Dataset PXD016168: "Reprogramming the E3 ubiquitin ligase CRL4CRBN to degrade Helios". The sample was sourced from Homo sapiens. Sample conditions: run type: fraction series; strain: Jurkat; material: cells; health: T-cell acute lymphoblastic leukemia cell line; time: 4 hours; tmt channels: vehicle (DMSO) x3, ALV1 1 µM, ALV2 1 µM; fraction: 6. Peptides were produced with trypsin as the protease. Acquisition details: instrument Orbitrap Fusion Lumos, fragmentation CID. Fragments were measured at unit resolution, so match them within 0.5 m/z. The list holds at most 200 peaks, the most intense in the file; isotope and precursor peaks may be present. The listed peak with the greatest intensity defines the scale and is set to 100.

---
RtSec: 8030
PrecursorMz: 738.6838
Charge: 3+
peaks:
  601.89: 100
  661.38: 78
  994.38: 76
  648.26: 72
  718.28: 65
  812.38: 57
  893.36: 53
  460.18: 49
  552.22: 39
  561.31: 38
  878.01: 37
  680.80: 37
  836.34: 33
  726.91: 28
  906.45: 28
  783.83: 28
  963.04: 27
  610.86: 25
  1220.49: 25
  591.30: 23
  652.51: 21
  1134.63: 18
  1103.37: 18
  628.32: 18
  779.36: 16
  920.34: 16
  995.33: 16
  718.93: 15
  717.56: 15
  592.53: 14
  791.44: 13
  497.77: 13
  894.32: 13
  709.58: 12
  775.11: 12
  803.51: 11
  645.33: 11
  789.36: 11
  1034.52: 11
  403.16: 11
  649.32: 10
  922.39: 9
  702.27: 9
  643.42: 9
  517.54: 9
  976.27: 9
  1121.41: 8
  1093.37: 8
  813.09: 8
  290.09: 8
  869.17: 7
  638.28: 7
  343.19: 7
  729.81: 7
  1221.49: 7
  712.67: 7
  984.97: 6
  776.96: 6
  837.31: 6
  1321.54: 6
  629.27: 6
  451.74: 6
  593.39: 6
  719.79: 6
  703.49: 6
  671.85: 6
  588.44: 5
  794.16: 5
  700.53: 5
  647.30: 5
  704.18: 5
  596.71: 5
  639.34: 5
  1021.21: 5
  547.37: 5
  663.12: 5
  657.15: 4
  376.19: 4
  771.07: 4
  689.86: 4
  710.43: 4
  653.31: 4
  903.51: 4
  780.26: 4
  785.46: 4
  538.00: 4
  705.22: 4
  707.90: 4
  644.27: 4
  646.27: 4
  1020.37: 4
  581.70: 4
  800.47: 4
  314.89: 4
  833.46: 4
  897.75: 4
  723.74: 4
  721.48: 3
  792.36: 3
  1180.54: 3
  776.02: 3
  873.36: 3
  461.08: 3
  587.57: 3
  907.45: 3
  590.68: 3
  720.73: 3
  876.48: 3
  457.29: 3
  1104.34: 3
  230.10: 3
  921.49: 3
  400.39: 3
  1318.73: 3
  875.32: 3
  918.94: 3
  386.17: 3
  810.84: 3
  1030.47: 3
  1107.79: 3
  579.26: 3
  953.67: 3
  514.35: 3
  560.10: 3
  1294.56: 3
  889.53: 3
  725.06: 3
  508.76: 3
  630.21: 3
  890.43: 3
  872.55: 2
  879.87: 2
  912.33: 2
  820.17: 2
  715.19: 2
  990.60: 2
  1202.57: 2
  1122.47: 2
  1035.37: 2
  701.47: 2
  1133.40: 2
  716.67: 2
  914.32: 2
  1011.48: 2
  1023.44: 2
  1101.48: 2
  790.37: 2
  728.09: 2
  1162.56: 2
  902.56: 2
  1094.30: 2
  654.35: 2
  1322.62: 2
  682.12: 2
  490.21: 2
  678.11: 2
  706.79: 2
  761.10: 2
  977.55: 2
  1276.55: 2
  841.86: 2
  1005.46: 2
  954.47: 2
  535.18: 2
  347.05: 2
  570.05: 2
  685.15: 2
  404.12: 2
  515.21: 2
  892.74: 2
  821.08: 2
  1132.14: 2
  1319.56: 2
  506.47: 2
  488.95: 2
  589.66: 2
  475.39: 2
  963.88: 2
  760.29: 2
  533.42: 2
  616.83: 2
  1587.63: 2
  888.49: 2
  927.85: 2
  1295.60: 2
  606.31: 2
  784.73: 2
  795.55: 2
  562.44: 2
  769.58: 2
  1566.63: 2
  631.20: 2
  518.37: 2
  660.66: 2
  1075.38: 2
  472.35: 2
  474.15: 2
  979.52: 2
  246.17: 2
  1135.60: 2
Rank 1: [+229.1629]-LGGGMGSMNSVTGGMGMGLDR
Conf.: 99%
Also possible: none in contention
Modifications: a TMT 6/10/11-plex tag on the N-terminus
Chemical formula: C85[13C]4H153N26[15N]O30S4
Bond coverage: 18 of 20
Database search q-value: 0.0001
Residues the ladder does not order: D20-R21
Interpreted peaks: 290.09 = y2 | 403.16 = y3 | 460.18 = y4 | 591.30 = y5 | 648.26 = y6 | 779.36 = y7 | 836.34 = y8 | 893.36 = y9 | 994.38 = y10 | 497.77 = y10²⁺ | 1093.37 = y11 | 1180.54 = y12 | 1294.56 = y13 | 343.19 = b1 | 457.29 = b3 | 514.35 = b4 | 645.33 = b5 | 702.27 = b6 | 789.36 = b7 | 920.34 = b8 | 1034.52 = b9 | 1121.41 = b10 | 561.31 = b10²⁺ | 1220.49 = b11 | 610.86 = b11²⁺ | 1321.54 = b12 | 661.38 = b12²⁺ | 718.28 = b14²⁺ | 783.83 = b15²⁺ | 812.38 = b16²⁺ | 878.01 = b17²⁺ | 906.45 = b18²⁺ | 963.04 = b19²⁺ | 875.32 = y9-H2O | 628.32 = b5-NH3 | 552.22 = b10-H2O²⁺ | 601.89 = b11-H2O²⁺ | 652.51 = b12-H2O²⁺ | 680.80 = b13-H2O²⁺ | 709.58 = b14-H2O²⁺ | 775.11 = b15-H2O²⁺ | 803.51 = b16-H2O²⁺ | 404.12 = y3 isotope | 461.08 = y4 isotope | 629.27 = b5-NH3 isotope | 646.27 = b5 isotope | 649.32 = y6 isotope | 780.26 = y7 isotope | 790.37 = b7 isotope | 837.31 = y8 isotope | 894.32 = y9 isotope | 921.49 = b8 isotope | 995.33 = y10 isotope | 1035.37 = b9 isotope | 1094.30 = y11 isotope | 1122.47 = b10 isotope | 1221.49 = b11 isotope | 1295.60 = y13 isotope | 1322.62 = b12 isotope